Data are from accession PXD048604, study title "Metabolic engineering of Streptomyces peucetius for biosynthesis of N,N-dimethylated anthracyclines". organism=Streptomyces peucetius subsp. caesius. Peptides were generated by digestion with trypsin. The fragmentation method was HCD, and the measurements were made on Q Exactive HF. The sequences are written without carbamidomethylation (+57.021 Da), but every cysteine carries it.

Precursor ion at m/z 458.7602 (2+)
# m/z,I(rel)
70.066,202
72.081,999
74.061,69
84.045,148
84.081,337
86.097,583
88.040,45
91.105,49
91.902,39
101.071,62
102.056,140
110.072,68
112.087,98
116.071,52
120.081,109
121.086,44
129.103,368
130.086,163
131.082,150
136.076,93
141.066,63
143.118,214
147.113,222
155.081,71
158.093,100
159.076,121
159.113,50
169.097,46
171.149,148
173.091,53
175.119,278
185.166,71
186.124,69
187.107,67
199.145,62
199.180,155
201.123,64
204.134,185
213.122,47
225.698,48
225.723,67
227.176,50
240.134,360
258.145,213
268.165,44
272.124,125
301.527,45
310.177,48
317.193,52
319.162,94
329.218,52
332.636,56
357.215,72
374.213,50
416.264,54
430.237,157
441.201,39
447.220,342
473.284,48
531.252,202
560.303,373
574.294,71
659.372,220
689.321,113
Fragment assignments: 72.081 is immonium V | 84.081 is immonium K-NH3 | 86.097 is immonium L/I | 88.040 is immonium D | 129.103 is y1-H2O | 130.086 is y1-NH3 | 131.082 is a2 | 141.066 is b2-H2O | 147.113 is y1 | 159.076 is b2 | 171.149 is int. VV-CO | 186.124 is y2-H2O | 187.107 is y2-NH3 | 199.145 is int. VV | 204.134 is y2 | 240.134 is b3-H2O | 258.145 is b3 | 319.162 is y3 | 329.218 is a4 | 357.215 is b4 | 447.220 is y5 | 560.303 is y6 | 659.372 is y7
Peptide: ASVVIGADGK [0.99]
Modified residues: none
Calculated monoisotopic mass: 915.5025 Da
Error: +3.6 ppm
Bonds covered: 7 of 9
Precursor neutral mass: 915.506 Da
Order not fixed by the main ion series: A1-S2, G6-A7